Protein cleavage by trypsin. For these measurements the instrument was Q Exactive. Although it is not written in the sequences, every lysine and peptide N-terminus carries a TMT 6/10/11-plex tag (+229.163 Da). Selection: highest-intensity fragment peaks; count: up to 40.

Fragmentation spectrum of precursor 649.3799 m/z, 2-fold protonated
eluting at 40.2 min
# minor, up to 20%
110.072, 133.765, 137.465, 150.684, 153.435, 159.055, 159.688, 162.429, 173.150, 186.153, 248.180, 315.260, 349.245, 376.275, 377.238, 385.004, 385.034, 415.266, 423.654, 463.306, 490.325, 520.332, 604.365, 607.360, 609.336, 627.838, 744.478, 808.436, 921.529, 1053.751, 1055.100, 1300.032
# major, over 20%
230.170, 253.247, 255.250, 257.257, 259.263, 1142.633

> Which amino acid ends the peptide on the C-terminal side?
K = lysine.

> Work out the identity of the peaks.
230.170 (cleaved tag); 377.238 (b1); 921.529 (y7); 607.360 (y4); 808.436 (y6); 376.275 (y1); 490.325 (b2); 520.332 (y3); 604.365 (b3); 463.306 (y2); 349.245 (a1)

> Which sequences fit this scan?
{"FLNSSGSK": 0.99}

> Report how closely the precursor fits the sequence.
From the calculated m/z, 649.3794, an error of +0.7 ppm follows.

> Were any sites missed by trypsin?
No site was missed.

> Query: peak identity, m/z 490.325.
The ion b2 accounts for m/z 490.325: the first 2 residues (FL), charge 1+.